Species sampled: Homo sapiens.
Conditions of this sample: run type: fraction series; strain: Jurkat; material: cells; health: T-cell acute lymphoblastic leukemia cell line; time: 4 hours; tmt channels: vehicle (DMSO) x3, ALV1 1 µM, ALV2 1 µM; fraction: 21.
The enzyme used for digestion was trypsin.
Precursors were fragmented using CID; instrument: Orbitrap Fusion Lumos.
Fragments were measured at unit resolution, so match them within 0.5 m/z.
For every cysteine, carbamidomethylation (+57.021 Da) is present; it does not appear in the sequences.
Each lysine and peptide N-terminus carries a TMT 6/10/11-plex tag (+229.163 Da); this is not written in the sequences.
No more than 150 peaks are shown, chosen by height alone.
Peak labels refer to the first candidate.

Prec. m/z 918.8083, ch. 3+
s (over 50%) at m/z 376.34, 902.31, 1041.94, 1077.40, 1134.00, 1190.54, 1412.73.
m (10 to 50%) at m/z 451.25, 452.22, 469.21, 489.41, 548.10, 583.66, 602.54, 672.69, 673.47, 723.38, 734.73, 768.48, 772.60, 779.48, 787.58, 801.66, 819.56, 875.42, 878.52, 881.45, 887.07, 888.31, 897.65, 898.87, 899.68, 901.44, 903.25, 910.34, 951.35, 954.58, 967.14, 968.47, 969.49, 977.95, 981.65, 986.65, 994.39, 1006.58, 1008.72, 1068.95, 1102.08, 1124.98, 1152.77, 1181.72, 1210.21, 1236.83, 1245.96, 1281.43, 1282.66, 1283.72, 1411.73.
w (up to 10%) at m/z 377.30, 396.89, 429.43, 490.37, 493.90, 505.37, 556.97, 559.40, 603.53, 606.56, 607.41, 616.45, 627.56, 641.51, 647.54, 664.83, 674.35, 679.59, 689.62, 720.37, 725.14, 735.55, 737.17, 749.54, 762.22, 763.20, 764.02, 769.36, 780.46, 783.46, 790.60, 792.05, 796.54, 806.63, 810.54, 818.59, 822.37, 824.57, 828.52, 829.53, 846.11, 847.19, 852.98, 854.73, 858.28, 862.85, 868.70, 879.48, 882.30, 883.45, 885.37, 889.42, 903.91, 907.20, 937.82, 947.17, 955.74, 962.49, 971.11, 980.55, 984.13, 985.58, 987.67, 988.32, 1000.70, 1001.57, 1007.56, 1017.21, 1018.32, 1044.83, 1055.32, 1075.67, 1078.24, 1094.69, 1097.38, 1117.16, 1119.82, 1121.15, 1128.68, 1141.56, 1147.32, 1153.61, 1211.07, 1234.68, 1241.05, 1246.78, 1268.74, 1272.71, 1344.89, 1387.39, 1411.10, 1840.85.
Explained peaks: 376.34 (y1 +K), 489.41 (y2 +L), 602.54 (y3 +L), 986.65 (y7), 493.90 (y7^2), 559.40 (y8^2 +M), 672.69 (y10^2 +PE), 737.17 (y11^2 +E), 616.45 (b4), 779.48 (b5 +Y), 878.52 (b6 +V), 1006.58 (b7 +Q), 1411.73 (b10 +FEE), 819.56 (b12^2 +PE), 1041.94 (b16^2), 1077.40 (b17^2 +A), 1134.00 (b18^2 +L), 1190.54 (b19^2 +L), 897.65 (y6-18), 968.47 (b15-18^2), 801.66 (y5 or y12^2), 377.30 (y1 M+1), 490.37 (y2 M+1), 603.53 (y3 M+1), 780.46 (b5 M+1), 879.48 (b6 M+1), 987.67 (y7 M+1), 1007.56 (b7 M+1)
First choice: T[Formyl]GEAYVQFEEPEMANQALLK
Match confidence: 0.80